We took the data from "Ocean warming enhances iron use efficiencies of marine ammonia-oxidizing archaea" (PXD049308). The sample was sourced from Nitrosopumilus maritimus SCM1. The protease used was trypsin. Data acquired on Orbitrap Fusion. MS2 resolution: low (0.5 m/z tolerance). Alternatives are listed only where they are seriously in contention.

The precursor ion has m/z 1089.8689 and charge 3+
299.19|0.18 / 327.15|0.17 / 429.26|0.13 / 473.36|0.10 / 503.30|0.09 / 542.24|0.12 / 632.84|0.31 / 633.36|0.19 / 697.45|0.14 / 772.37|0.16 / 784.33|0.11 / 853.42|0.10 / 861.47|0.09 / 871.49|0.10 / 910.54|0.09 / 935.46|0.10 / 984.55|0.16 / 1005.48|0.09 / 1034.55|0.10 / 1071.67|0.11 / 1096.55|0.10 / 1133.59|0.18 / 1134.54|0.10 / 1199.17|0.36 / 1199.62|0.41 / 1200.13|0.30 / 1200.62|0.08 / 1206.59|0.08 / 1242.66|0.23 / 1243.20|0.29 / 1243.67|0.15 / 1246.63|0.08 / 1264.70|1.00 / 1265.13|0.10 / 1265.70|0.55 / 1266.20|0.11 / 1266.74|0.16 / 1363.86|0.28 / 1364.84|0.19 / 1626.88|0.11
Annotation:
- 473.36: y5
- 697.45: y7 +SH
- 910.54: y9 +NV
- 1096.55: y10 +W
- 1264.70: y12 +PA
- 632.84: y12++
- 1363.86: y13 +V
- 1199.17: y22++
- 1242.66: y23++ +S
- 327.15: b2 +YY
- 784.33: b6
- 871.49: b7 +S
- 1246.63: y12-H2O
- 853.42: b7-H2O
- 299.19: a2
- 1364.84: y13 13C
Peptide matches:
- YYETNLSPC(cam)GLSEQYVVPAWNVSHGGVLK (fairly high)
PTMs: carbamidomethylation on C9; Error: +4.3 ppm; Matched intensity: 47%; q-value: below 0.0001; From protein: Alcohol dehydrogenase zinc-binding domain protein (Nmar_1079, A9A4J7); Species: Nitrosopumilus maritimus; Observed mass: 3266.585 Da